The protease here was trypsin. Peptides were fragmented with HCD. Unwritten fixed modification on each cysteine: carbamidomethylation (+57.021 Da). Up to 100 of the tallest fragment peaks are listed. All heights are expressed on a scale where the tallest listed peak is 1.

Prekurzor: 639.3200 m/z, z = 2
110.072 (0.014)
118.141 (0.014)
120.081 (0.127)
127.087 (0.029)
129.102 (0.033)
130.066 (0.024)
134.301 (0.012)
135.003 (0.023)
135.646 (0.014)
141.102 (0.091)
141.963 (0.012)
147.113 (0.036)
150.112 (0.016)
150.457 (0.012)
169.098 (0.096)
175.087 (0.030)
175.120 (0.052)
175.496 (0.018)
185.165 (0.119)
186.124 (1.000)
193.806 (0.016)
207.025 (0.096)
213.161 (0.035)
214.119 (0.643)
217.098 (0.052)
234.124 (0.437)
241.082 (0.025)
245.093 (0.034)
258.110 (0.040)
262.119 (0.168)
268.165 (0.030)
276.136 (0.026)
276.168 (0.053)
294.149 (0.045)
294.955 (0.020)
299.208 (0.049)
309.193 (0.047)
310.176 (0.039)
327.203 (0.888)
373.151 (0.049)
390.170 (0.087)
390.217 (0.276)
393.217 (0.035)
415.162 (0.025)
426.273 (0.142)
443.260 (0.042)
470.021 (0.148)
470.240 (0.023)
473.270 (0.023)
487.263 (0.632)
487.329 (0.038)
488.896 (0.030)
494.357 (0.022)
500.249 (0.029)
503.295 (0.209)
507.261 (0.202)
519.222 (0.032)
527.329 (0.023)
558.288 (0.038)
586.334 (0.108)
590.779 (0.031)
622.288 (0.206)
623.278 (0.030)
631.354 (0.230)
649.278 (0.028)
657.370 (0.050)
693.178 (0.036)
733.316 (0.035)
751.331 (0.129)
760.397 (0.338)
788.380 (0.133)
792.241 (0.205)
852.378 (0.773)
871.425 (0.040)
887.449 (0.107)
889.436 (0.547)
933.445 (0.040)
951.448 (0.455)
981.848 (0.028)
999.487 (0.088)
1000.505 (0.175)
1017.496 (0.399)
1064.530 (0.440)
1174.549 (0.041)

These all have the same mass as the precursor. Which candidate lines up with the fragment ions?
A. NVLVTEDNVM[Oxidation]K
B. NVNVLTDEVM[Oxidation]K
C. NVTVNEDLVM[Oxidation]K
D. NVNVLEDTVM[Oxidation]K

Choice A, NVLVTEDNVM[Oxidation]K. Matched b and y ion counts: 12 for A, 5 for B, 5 for C and 5 for D.

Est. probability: 0.90
Identified fragments:
m/z 147.113: y(1)
m/z 294.149: y(2)
m/z 393.217: y(3)
m/z 507.261: y(4)
m/z 622.288: y(5)
m/z 751.331: y(6)
m/z 852.378: y(7)
m/z 951.448: y(8)
m/z 1064.530: y(9)
m/z 214.119: b(2)
m/z 327.203: b(3)
m/z 426.273: b(4)
m/z 129.102: y(1)-H2O
m/z 276.136: y(2)-H2O
m/z 443.260: y(4)-CH4SO
m/z 558.288: y(5)-CH4SO
m/z 733.316: y(6)-H2O
m/z 788.380: y(7)-CH4SO
m/z 887.449: y(8)-CH4SO
m/z 933.445: y(8)-H2O
m/z 309.193: b(3)-H2O
m/z 310.176: b(3)-NH3
m/z 186.124: a(2)
m/z 299.208: a(3)
m/z 185.165: VL-CO internal
m/z 213.161: VL internal